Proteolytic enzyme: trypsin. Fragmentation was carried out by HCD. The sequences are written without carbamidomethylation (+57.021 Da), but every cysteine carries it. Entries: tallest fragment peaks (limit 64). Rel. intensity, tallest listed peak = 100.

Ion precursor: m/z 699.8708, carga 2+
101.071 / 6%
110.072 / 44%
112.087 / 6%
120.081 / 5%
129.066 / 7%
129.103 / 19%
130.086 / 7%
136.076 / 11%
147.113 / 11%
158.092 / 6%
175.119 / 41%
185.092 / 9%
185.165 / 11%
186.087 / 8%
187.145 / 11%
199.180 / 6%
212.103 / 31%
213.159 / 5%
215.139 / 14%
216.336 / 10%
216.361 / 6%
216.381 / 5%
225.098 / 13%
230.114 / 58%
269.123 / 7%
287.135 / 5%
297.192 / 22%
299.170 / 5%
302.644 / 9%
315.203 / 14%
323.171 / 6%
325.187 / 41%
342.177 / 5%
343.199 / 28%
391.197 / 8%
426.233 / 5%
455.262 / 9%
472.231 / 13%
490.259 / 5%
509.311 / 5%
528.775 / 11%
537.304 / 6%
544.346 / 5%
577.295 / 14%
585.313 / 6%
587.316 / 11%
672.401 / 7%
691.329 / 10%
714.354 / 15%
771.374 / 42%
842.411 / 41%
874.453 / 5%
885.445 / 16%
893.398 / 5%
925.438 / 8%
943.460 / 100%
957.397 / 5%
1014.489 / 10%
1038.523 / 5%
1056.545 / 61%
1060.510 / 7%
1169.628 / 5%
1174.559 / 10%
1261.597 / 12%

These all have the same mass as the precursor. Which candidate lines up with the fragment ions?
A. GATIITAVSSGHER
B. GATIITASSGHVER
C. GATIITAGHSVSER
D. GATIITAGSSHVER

Choice C (GATIITAGHSVSER). Matched b and y ions by option: 12 for A, 12 for B, 16 for C and 13 for D.

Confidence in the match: very strong, 99%
Ions assigned:
175.119	y1
391.197	y3
490.259	y4
577.295	y5
714.354	y6
771.374	y7
842.411	y8
943.460	y9
472.231	y9²⁺
1056.545	y10
528.775	y10²⁺
1169.628	y11
585.313	y11²⁺
129.066	b2
230.114	b3
343.199	b4
158.092	y1-NH3
287.135	y2-NH3
212.103	b3-H2O
325.187	b4-H2O
101.071	a2
315.203	a4
187.145	internal TI-CO
215.139	internal TI
225.098	internal HS
110.072	immonium H
112.087	immonium R-NH3